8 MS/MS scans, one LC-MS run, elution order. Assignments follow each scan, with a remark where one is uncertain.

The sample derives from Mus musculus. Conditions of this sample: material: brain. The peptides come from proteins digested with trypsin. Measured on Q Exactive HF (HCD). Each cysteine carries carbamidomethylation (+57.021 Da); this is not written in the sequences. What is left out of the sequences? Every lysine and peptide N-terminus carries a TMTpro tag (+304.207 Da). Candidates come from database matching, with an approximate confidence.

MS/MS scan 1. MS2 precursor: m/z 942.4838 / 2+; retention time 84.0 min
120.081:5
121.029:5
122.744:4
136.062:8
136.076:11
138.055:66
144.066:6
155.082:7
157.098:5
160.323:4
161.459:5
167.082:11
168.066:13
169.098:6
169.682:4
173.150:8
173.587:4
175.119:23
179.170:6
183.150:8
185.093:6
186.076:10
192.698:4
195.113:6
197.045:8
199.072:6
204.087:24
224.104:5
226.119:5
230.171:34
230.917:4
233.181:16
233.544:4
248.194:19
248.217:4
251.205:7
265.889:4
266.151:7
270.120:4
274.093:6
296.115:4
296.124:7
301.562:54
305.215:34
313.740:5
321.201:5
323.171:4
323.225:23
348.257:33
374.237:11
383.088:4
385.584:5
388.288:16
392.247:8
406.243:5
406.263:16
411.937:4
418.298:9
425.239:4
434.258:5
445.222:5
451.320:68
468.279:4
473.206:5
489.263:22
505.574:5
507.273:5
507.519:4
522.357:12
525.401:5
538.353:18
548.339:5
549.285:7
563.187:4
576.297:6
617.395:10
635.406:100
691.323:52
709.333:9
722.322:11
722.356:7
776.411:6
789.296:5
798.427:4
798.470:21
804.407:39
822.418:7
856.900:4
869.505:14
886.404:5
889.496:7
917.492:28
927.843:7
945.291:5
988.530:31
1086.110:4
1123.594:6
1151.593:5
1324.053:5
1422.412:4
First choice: SDS[Phospho]DLIAYPSK (near certain, 98%)
Precursor error: -2.3 ppm | Explained intensity: 39% | Bond coverage: 8 of 10 | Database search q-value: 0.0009 | Observed mass: 1882.953 Da
Matched peaks:
Imm-Y	136.076
intact tag	305.215
b1	392.247
y1	451.320
b2-H2O	489.263
b2	507.273
y2	538.353
y7^2+	548.339
b3-H3PO4	576.297
y3-H2O	617.395
y3	635.406
b4-H3PO4	691.323
b4	789.296
y4	798.470
b5-H3PO4	804.407
y5	869.505
b6-H3PO4	917.492
b7-H3PO4	988.530
b8-H3PO4	1151.593

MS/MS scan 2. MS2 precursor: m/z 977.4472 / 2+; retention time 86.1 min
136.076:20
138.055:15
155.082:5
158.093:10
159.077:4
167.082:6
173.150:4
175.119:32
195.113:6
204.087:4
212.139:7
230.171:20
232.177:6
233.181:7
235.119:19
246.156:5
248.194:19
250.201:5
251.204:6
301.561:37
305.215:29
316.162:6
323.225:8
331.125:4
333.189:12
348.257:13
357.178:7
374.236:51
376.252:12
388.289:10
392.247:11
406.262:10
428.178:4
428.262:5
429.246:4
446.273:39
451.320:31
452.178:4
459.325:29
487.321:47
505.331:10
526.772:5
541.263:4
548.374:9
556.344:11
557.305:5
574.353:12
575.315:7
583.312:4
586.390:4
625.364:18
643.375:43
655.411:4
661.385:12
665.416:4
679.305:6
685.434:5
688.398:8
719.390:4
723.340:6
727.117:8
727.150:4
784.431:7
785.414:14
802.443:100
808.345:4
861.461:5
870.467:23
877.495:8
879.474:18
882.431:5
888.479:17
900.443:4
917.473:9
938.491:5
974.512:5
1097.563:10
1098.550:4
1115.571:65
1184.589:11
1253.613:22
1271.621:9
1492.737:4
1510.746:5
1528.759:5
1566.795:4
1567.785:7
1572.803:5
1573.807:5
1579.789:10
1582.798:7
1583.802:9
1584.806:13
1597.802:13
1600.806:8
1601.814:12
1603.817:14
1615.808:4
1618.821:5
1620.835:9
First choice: SLS[Phospho]S[Phospho]PTDNLELSAR (toss-up, 60%); alternatively S[Phospho]LSS[Phospho]PTDNLELSAR (toss-up, 40%)
Observed mass: 1952.880 Da
Matched peaks under the best match:
y1-NH3	158.093
y1	175.119
y2	246.156
intact tag	305.215
y3-NH3	316.162
internal TDN	331.125
y3	333.189
internal NLE	357.178
b1	392.247
internal PTDN	428.178
y4-H2O	428.262
y4-NH3	429.246
y4	446.273
b2-H2O	487.321
b2	505.331
internal PTDNL	541.263
y5-H2O	557.305
b3-H3PO4	574.353
y5	575.315
y6	688.398
y7-H2O	784.431
y7-NH3	785.414
y7	802.443
y8-NH3	900.443
y8	917.473
y10-H2O	1097.563
y10-NH3	1098.550
y10	1115.571
y11-H3PO4	1184.589

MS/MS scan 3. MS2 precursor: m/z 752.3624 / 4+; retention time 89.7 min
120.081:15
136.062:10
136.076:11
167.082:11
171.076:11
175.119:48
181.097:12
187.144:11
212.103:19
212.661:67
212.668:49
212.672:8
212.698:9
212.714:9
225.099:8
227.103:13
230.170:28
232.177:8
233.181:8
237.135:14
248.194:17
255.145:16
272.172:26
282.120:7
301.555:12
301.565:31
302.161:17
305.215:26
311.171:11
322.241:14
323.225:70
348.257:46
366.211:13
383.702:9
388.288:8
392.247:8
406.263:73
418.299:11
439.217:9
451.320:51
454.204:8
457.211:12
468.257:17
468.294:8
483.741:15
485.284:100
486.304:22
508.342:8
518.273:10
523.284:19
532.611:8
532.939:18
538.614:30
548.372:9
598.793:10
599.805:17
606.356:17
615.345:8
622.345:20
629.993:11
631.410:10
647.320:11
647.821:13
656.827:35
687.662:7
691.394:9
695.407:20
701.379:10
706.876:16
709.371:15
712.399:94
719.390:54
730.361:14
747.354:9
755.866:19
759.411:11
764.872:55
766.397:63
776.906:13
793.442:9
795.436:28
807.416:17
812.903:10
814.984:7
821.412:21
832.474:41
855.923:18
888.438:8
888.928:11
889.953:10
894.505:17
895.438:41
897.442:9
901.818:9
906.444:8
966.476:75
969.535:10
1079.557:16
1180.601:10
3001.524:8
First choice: TPSELHNDNFS[Phospho]LSTIAEGSHPNVR (near certain, 98%)
Precursor error: +0.0 ppm | Explained intensity: 41% | Bond coverage: 16 of 23 | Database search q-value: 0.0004 | Observed mass: 3005.420 Da
Matched peaks:
Imm-F	120.081
y1	175.119
internal GSH	282.120
intact tag	305.215
internal PNV	311.171
y7^2+	383.702
b1	406.263
y8-H2O^2+	439.217
y4-NH3	468.257
y9^2+	483.741
y4	485.284
b8^2+	599.805
y5	622.345
b9-H2O^2+	647.821
b9^2+	656.827
a4	691.394
b4-H2O	701.379
y6	709.371
b4	719.390
b10^2+	730.361
b11-H3PO4^2+	764.872
y7	766.397
b12-H3PO4^2+	821.412
b5	832.474
y8	895.438
y9	966.476
b6	969.535
y10	1079.557
y11	1180.601

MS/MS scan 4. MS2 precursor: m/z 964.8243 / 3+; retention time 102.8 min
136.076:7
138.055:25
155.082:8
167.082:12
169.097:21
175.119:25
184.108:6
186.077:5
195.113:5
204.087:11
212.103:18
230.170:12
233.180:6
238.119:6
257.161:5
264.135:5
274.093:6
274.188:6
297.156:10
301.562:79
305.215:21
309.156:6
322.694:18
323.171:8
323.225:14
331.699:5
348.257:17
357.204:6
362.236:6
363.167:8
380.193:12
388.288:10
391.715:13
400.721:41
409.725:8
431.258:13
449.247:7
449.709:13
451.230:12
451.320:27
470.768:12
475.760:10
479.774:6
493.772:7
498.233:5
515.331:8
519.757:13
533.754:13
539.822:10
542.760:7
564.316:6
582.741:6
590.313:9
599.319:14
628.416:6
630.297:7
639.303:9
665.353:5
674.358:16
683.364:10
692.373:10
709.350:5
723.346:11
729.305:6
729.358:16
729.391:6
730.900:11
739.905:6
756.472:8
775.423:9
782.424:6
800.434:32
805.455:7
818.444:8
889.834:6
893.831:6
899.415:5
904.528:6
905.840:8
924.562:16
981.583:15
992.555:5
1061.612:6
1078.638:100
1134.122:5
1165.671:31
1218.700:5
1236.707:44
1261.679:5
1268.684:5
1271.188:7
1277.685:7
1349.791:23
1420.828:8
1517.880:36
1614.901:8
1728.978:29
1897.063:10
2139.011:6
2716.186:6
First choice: GS[Phospho]GRSS[Phospho]PAPNPALASPGPAQLQLVR (likely, 70%); alternatively GS[Phospho]GRS[Phospho]SPAPNPALASPGPAQLQLVR (long shot, 20%); alternatively GSGRS[Phospho]S[Phospho]PAPNPALASPGPAQLQLVR (long shot, 10%)
Observed mass: 2891.451 Da
Matched peaks under the best match:
y1	175.119
y2-NH3	257.161
y2	274.188
internal PAQ	297.156
intact tag	305.215
internal PNP	309.156
b4-H3PO4^2+	322.694
internal PGPA	323.171
b1	362.236
b4-NH3^2+	363.167
internal PAPN	380.193
b2-H3PO4	431.258
b6-H3PO4^2+	449.709
internal PGPAQ	451.230
b7-H3PO4^2+	498.233
y4	515.331
b8-H3PO4^2+	533.754
y10^2+	539.822
internal PNPALA	564.316
b8^2+	582.741
y5	628.416
b10-H3PO4^2+	639.303
b12-H3PO4^2+	723.346
y6	756.472
y8	924.562
y9	981.583
y10-NH3	1061.612
y10	1078.638
y11	1165.671
y12-H2O	1218.700
y12	1236.707
y13	1349.791
y14	1420.828
y15	1517.880
y16-NH3	1614.901
y17	1728.978
y19	1897.063

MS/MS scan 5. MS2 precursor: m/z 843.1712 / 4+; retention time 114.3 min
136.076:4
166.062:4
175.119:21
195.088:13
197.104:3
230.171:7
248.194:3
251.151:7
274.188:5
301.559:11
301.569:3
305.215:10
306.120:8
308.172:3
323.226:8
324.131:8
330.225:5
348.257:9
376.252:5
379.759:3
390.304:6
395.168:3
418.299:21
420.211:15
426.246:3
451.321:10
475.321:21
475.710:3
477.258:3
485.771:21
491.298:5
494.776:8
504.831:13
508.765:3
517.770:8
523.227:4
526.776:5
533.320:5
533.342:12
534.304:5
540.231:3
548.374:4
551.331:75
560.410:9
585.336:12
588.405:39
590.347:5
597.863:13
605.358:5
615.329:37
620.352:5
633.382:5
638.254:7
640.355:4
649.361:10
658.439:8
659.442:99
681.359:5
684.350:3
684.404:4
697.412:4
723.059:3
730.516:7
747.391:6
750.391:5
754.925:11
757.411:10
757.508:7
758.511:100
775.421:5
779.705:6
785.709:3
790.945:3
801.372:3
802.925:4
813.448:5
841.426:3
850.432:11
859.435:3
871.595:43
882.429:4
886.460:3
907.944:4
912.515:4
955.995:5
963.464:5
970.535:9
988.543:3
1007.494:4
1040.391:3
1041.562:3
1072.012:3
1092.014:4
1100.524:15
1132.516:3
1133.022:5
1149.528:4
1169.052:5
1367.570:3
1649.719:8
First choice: LGIAVIHGEAQDAESDLVDGRHS[Phospho]PPM[Oxidation]VR (near certain, 98%)
Precursor error: +1.4 ppm | Explained intensity: 62% | Bond coverage: 17 of 27 | Observed mass: 3368.656 Da
Matched peaks:
y1	175.119
internal HG	195.088
internal IH	251.151
y2	274.188
intact tag	305.215
internal HGE-H2O	306.120
y5^2+	308.172
internal HGE	324.131
a1	390.304
internal HGEA	395.168
b1	418.299
b2	475.321
b7^2+	504.831
y9-H3PO4^2+	517.770
b8^2+	533.342
y5-CH4SO	551.331
a3	560.410
b3	588.405
b9^2+	597.863
y5	615.329
b10^2+	633.382
b4	659.442
y12-H3PO4^2+	681.359
y6-H3PO4	684.350
b11^2+	697.412
a5	730.516
b12^2+	754.925
b5	758.511
b6	871.595
y16-H3PO4^2+	882.429
b16^2+	955.995
y9	1132.516

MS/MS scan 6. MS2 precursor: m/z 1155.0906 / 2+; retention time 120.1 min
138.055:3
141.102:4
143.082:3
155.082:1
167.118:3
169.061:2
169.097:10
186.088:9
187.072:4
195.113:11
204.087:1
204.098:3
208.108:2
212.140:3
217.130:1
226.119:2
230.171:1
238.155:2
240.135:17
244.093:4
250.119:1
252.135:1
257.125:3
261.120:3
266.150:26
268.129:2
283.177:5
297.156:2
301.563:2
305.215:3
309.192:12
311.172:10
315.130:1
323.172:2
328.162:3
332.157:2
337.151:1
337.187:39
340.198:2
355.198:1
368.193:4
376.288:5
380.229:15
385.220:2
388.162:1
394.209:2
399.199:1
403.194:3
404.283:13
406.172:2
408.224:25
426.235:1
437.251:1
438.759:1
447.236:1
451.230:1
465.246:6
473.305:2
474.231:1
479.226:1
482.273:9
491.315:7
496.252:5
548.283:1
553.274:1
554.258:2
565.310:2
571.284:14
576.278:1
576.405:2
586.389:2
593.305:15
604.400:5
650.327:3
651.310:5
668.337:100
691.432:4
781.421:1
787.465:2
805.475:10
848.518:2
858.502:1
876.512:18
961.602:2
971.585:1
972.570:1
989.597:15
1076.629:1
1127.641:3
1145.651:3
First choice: VSLSNALSS[Phospho]PTSLPPAAAGQG (likely, 80%); alternatively VSLSNALSSPTS[Phospho]LPPAAAGQG (long shot, 15%); alternatively VSLSNALSSPT[Phospho]SLPPAAAGQG (long shot, 5%)
Observed mass: 2308.167 Da
Matched peaks under the best match:
internal PA-CO	141.102
internal AA	143.082
internal PP-CO	167.118
internal PA	169.097
y2-H2O	186.088
y2-NH3	187.072
internal PP	195.113
y2	204.098
internal PAA	240.135
y3-NH3	244.093
internal AGQ	257.125
y3	261.120
internal PPA	266.150
intact tag	305.215
internal PAAA	311.172
y4-NH3	315.130
internal AAGQ	328.162
y4	332.157
internal PPAA	337.187
internal PAAAG	368.193
a1	376.288
y5	403.194
b1	404.283
internal PPAAA	408.224
internal PPAAAG	465.246
b2-H2O	473.305
y6	474.231
b2	491.315
internal PAAAGQ	496.252
y7-NH3	554.258
y7	571.284
a3	576.405
b3-H2O	586.389
b3	604.400
y8-NH3	651.310
y8	668.337
b4	691.432
y9	781.421
b5-H2O	787.465
b5	805.475
a6	848.518
b6-H2O	858.502
b6	876.512
a7	961.602
b7-H2O	971.585
b7-NH3	972.570
b7	989.597
b8	1076.629
b9-H3PO4	1145.651

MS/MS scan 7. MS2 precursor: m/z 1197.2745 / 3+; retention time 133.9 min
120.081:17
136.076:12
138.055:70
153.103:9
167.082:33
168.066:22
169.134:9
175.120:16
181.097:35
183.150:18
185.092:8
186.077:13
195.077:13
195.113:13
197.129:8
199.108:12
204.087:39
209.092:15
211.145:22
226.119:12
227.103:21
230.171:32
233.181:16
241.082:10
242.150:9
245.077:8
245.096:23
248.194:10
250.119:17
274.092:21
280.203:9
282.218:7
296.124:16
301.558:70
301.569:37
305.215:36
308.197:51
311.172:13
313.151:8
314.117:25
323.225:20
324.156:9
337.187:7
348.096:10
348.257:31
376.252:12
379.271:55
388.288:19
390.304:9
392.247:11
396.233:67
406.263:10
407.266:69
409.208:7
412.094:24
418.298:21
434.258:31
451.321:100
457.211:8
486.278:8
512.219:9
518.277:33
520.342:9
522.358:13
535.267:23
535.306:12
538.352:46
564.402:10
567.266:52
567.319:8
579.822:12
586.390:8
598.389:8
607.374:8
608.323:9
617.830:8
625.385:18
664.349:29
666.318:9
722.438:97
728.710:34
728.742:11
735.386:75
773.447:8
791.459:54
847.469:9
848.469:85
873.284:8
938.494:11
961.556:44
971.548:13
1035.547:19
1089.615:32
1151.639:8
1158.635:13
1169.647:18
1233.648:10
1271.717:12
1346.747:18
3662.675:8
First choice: ETEALLQSIGIS[Phospho]PEPPLVPTPM[Oxidation]S[Phospho]PSSK (likely, 75%); alternatively ETEALLQS[Phospho]IGISPEPPLVPTPM[Oxidation]S[Phospho]PSSK (long shot, 25%)
Observed mass: 3588.802 Da
Matched peaks under the best match:
intact tag	305.215
internal PPL	308.197
internal PEP	324.156
y5-H3PO4^2+	396.233
a1	406.263
internal PPLV	407.266
internal PM[Oxidation]S[Phospho]	412.094
b1	434.258
y1	451.321
y7-H3PO4^2+	518.277
y2-H2O	520.342
y7-CH4SO^2+	535.267
b2	535.306
y2	538.352
y7^2+	567.266
y3-H2O	607.374
y3	625.385
b3	664.349
y9^2+	666.318
y4	722.438
b4	735.386
y5-H3PO4	791.459
b5	848.469
y6-H3PO4	938.494
b6	961.556
y7-H3PO4	1035.547
b7	1089.615
b8-H2O	1158.635
y9-H3PO4	1233.648
b9-H2O	1271.717
b10	1346.747

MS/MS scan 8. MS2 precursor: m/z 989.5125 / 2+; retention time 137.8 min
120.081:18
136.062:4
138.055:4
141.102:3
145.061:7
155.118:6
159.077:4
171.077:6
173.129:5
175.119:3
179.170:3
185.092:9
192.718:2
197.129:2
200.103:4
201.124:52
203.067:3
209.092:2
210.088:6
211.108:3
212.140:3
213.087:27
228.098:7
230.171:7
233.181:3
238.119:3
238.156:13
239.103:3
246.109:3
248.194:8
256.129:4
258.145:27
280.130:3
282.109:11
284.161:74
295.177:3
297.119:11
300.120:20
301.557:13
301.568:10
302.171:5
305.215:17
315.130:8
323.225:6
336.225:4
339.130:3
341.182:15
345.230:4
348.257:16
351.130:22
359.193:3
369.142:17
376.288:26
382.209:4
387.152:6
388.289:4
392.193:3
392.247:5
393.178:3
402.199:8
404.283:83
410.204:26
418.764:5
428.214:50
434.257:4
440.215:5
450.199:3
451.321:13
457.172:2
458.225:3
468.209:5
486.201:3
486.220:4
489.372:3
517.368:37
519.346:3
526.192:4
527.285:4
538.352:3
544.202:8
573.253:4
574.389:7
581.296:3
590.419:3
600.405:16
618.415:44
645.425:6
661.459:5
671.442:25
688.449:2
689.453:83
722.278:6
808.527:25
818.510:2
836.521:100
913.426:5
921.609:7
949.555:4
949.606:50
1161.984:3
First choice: VLTAFLPDSSVSGTS[Phospho]L (very likely, 95%)
Precursor error: +3.6 ppm | Explained intensity: 58% | Bond coverage: 8 of 15 | Observed mass: 1977.010 Da
Matched peaks:
Imm-F	120.081
internal SG	145.061
internal GT	159.077
internal PD-CO	185.092
y2-H3PO4	201.124
internal DS	203.067
internal PD	213.087
internal SGT-H2O	228.098
internal SGT	246.109
internal PDS-H2O	282.109
internal PDS	300.120
y3-H3PO4	302.171
intact tag	305.215
y4-H3PO4	359.193
a1	376.288
internal PDSS	387.152
b1	404.283
y4	457.172
internal PDSSV	486.220
a2	489.372
b2	517.368
y5-H2O	526.192
y5	544.202
internal PDSSVS	573.253
a3	590.419
b3-H2O	600.405
b3	618.415
a4	661.459
b4-H2O	671.442
b4	689.453
a5	808.527
b5-H2O	818.510
b5	836.521
a6	921.609
b6	949.606